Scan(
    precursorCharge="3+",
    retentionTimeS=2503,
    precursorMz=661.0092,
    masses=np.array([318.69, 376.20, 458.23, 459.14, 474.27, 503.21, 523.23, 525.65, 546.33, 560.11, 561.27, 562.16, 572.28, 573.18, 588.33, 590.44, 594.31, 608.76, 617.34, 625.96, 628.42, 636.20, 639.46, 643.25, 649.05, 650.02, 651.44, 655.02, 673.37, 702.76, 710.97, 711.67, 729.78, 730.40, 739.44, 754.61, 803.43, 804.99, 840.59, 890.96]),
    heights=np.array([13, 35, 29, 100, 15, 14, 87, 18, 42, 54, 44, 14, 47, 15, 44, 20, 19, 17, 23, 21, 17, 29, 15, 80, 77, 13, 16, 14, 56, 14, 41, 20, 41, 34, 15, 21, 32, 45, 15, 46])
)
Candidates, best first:
- VTTATEQAEREEIM(+15.99)K(+229.16) [99%]
Mods: oxidation on M14 and a TMT 6/10/11-plex tag on K15 | Molecular formula: C79[13C]4H142N21[15N]O31S | Calculated mass: 1980.0037 Da | Explained intensity: 39% | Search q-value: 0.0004 | Protein: Protein numb homolog (NUMB, P49757) | Location: 197-211 | Organism: Homo sapiens | Observed mass: 1980.006 Da | Order taken from the database: V1-T2, E6-Q7, E9-E11
Marked peaks:
  523.23 y2
  673.37 b12 2+
  890.96 y13 2+
  804.99 y11 2+
  729.78 b13 2+
  376.20 y1
  803.43 b14 2+
  636.20 y3
  754.61 y10 2+
  625.96 y8 2+
  590.44 y7 2+
  608.76 b11 2+
  840.59 y12 2+
  474.27 b5
  655.02 precursor-H2O 3+
  318.69 y3 2+

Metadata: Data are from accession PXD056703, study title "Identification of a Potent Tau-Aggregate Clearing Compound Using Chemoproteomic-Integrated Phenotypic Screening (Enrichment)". Organism(s): Homo sapiens. Sample conditions: strain: SH-SY5Y; material: cell lysate; extract: streptavidin enrichment of probe-labelled proteins. The proteins underwent trypsin digestion. These are CID spectra acquired on Orbitrap Fusion Lumos. Fragment masses are of low resolution, good to about 0.5 m/z.